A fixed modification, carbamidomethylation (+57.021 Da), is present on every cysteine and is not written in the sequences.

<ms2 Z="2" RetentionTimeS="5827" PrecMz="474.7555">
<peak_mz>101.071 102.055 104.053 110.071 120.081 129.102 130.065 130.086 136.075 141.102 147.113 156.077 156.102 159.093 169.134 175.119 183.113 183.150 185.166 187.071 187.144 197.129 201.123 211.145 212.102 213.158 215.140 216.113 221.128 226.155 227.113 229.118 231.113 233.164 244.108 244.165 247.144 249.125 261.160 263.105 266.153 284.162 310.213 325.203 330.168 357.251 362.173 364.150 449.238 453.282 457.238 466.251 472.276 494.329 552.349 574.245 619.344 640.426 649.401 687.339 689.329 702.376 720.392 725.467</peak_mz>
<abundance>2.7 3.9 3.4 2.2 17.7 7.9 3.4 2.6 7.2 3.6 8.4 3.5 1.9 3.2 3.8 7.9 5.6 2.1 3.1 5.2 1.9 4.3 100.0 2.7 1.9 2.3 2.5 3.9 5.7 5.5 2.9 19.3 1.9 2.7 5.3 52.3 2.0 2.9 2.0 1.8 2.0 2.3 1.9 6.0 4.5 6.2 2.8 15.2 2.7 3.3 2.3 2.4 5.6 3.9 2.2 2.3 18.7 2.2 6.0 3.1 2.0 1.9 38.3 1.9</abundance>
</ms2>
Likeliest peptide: DLTFDIPK
Confidence: almost certain, 99%
PTMs: none
Monoisotopic mass: 947.4964 Da
Explained intensity: 72%
Backbone bonds with an ion: 6 of 7
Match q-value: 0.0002
Order taken from the database: D1-L2
Fragment matches:
120.081  Imm-F
129.102  y1-H2O
130.086  y1-NH3
147.113  y1
183.150  int(IP-CO)
187.144  int(LT-CO)
197.129  int(LT-H2O)
201.123  a2
211.145  int(IP)
215.140  int(LT)
221.128  int(TF-CO)
226.155  y2-H2O
229.118  b2
231.113  int(TF-H2O)
244.165  y2
249.125  int(TF)
330.168  b3
357.251  y3
364.150  int(TFD)
472.276  y4
574.245  b5-H2O
619.344  y5
687.339  b6-H2O
702.376  y6-H2O
720.392  y6

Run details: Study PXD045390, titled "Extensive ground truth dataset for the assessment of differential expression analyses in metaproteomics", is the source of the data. Proteins were proteolysed with trypsin. Data were collected with HCD fragmentation on Orbitrap Exploris 480.